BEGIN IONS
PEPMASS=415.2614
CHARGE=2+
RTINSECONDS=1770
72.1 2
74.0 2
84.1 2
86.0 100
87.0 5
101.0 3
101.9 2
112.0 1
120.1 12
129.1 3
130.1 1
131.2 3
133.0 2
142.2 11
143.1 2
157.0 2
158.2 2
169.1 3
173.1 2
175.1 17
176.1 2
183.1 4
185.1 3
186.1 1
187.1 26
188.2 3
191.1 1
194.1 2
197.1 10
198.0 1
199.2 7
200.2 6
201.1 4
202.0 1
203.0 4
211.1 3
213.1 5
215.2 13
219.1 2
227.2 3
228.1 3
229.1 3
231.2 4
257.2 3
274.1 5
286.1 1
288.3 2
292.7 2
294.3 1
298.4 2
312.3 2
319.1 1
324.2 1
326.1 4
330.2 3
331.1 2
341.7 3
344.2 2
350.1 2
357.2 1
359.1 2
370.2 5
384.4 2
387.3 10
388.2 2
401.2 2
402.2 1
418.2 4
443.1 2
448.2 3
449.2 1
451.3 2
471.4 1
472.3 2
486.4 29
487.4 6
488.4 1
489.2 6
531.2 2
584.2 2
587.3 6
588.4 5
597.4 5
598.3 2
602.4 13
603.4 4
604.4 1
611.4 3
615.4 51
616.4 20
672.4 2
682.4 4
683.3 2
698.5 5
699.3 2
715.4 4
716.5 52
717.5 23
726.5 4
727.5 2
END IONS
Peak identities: 175.1 [y(1) +R] | 274.1 [y(2) +V] | 387.3 [y(3) +L] | 486.4 [y(4) +V] | 615.4 [y(5) +E] | 716.5 [y(6) +T] | 215.2 [b(2) +IT] | 344.2 [b(3) +E] | 257.2 [y(2)-NH3] | 370.2 [y(3)-NH3] | 597.4 [y(5)-H2O] | 698.5 [y(6)-H2O] | 197.1 [b(2)-H2O] | 326.1 [b(3)-H2O] | 187.1 [a(2)] | 388.2 [y(3) iso1] | 487.4 [y(4) iso1] | 616.4 [y(5) iso1] | 699.3 [y(6)-H2O iso1] | 717.5 [y(6) iso1]
Proposed sequence: ITEVLVR - 99%
PTMs: none; Chemical formula: C37H68N10O11; Mass error: +1.6 ppm; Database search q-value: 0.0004; Taxon: Homo sapiens; Observed mass: 828.508 Da; Order not shown by the fragments: none

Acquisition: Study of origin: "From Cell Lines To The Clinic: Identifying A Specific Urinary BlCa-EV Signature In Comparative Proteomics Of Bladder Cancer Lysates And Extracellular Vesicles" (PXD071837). Species of origin: Homo sapiens. The peptides come from proteins digested with trypsin. Precursors were fragmented using HCD; instrument: Orbitrap Eclipse. Low-resolution MS/MS; allow 0.5 m/z on fragment masses.